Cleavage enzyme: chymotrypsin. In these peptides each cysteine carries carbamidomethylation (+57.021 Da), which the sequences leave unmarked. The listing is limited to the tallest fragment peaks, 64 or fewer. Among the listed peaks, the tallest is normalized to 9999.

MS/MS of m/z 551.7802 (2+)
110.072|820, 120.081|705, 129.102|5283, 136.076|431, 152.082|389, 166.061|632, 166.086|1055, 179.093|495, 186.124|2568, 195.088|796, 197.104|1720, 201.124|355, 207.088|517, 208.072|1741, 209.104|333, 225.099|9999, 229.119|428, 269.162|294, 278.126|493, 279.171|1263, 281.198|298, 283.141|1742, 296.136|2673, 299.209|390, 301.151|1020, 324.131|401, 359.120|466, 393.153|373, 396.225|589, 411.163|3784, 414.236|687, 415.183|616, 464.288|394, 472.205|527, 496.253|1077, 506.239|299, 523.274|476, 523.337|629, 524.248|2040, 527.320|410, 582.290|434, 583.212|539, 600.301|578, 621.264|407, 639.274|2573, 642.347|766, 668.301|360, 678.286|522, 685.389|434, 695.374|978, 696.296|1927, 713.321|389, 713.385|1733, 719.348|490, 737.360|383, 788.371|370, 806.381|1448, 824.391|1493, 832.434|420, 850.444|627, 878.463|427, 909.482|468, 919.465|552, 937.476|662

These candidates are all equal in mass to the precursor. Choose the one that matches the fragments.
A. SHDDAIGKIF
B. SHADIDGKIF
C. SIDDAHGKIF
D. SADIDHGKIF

B, which is SHADIDGKIF. Tally of matched b and y ions: 9 for A, 12 for B, 8 for C and 7 for D.

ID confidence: firm, 99%
Ions assigned: 110.072 -> imm H; 120.081 -> imm F; 166.086 -> y1; 186.124 -> int GK; 197.104 -> a2; 201.124 -> int DI-CO; 207.088 -> b2-H2O; 209.104 -> int HA; 225.099 -> b2; 229.119 -> int DI; 278.126 -> b3-H2O; 279.171 -> y2; 296.136 -> b3; 299.209 -> int GKI; 301.151 -> int DGK; 324.131 -> int HAD; 393.153 -> b4-H2O; 411.163 -> b4; 414.236 -> int IDGK; 415.183 -> int ADID; 464.288 -> y4; 496.253 -> a5; 506.239 -> b5-H2O; 524.248 -> b5; 621.264 -> b6-H2O; 639.274 -> b6; 668.301 -> a7; 678.286 -> b7-H2O; 696.296 -> b7; 806.381 -> b8-H2O; 824.391 -> b8; 878.463 -> y8; 909.482 -> a9; 919.465 -> b9-H2O; 937.476 -> b9